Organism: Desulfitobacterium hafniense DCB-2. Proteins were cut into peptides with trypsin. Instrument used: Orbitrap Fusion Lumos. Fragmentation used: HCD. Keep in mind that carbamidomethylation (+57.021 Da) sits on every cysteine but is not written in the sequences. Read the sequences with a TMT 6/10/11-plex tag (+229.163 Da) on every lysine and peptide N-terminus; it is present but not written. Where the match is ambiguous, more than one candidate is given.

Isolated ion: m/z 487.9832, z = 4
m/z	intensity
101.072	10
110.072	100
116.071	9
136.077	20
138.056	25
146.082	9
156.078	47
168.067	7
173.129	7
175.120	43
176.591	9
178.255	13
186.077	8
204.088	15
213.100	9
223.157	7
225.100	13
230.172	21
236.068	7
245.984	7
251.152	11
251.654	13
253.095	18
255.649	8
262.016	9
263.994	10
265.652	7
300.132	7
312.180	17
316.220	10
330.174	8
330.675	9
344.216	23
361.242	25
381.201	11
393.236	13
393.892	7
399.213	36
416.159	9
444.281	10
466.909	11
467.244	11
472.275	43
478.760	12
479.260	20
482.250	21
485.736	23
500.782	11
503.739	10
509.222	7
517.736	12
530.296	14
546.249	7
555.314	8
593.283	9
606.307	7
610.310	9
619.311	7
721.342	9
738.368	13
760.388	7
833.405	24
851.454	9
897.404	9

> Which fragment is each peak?
imm. Q 101.072, imm. H 110.072, imm. Y 136.077, y1 175.120, whole tag 230.172, y2 312.180, a1 316.220, b1 344.216, y3-H2O 381.201, y3 399.213, internal YDH 416.159, a2 444.281, b2 472.275, y4-CH4SO 482.250, b6-NH3^2 509.222, b6^2 517.736, y4 546.249, b3-CH4SO 555.314, y5-CH4SO 610.310, b3 619.311, y6-CH4SO 738.368, b5-CH4SO 833.405, y7-CH4SO 851.454, b5 897.404

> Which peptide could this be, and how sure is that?
NQM[Oxidation]YDHLQQM[Oxidation]SHR - 0.99